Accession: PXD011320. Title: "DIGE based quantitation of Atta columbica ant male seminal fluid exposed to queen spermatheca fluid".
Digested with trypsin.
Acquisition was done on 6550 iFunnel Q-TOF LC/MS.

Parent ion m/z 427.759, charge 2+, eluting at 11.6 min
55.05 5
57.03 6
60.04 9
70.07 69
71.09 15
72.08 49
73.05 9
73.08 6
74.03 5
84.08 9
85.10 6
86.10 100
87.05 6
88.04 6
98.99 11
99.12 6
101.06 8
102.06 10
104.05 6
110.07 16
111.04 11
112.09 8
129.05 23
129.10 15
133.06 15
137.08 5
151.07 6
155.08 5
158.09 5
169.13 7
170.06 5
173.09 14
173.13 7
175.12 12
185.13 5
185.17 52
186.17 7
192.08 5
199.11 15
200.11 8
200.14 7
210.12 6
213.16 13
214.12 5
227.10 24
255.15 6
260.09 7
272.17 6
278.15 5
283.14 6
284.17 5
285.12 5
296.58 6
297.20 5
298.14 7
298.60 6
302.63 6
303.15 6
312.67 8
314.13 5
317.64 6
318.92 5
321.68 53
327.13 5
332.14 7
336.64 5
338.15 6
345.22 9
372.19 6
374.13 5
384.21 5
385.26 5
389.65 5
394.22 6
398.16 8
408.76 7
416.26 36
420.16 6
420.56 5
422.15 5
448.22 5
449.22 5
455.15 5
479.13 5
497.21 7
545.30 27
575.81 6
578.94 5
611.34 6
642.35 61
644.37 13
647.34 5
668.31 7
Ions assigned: 175.12: y1+ | 345.22: y3+ | 416.26: y4+ | 545.30: y5+ | 642.35: y6+ | 321.68: y6++ | 213.16: b2+ | 158.09: y1-NH3+ | 312.67: y6-H2O++ | 185.17: a2+ | 199.11: int. PE-CO | 227.10: int. PE | 70.07: Imm-P | 72.08: Imm-V | 86.10: Imm-L/I | 73.08: Imm-V M+1 | 186.17: a2+ M+1
ID: VIPEAGLR, 0.98
Modifications: none
Formula: C38H67N11O11
Calculated mass: 853.5022 Da
Matched intensity: 51%
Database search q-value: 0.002
Observed mass: 853.503 Da